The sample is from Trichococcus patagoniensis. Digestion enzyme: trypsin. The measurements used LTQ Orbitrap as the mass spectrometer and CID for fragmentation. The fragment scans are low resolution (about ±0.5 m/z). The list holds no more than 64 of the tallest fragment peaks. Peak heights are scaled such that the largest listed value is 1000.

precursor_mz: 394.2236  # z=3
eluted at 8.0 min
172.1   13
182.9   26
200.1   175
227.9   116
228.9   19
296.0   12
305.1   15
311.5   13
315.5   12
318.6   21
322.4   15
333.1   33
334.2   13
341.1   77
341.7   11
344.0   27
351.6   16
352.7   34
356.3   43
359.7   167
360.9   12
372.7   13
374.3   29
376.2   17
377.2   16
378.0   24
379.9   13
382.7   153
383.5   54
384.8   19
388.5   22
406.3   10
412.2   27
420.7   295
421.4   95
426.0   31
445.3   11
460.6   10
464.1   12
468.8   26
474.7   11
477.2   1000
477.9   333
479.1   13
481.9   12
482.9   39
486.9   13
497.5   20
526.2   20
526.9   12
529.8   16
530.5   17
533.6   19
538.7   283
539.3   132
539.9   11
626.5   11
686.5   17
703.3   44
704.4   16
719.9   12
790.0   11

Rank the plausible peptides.
  NLIHQNKASR (very high, 99%)

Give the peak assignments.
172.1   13 ?
182.9   26 ?
200.1   175 a_2
227.9   116 b_2
228.9   19 ?
296.0   12 ?
305.1   15 ?
311.5   13 ?
315.5   12 ?
318.6   21 ?
322.4   15 ?
333.1   33 y_3
334.2   13 ?
341.1   77 b_3
341.7   11 ?
344.0   27 ?
351.6   16 ?
352.7   34 ?
356.3   43 ?
359.7   167 ?
360.9   12 ?
372.7   13 ?
374.3   29 ?
376.2   17 ?
377.2   16 ?
378.0   24 ?
379.9   13 ?
382.7   153 ?
383.5   54 ?
384.8   19 ?
388.5   22 ?
406.3   10 ?
412.2   27 ?
420.7   295 y_7^2
421.4   95 ?
426.0   31 ?
445.3   11 ?
460.6   10 ?
464.1   12 ?
468.8   26 ?
474.7   11 ?
477.2   1000 y_8^2
477.9   333 ?
479.1   13 ?
481.9   12 ?
482.9   39 ?
486.9   13 ?
497.5   20 ?
526.2   20 ?
526.9   12 ?
529.8   16 ?
530.5   17 ?
533.6   19 ?
538.7   283 ?
539.3   132 ?
539.9   11 ?
626.5   11 ?
686.5   17 ?
703.3   44 y_6
704.4   16 y_6 isotope
719.9   12 ?
790.0   11 ?

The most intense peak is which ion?
The ion observed at m/z 477.2 is y_8^2. It represents the last 8 residues (IHQNKASR), charge 2+.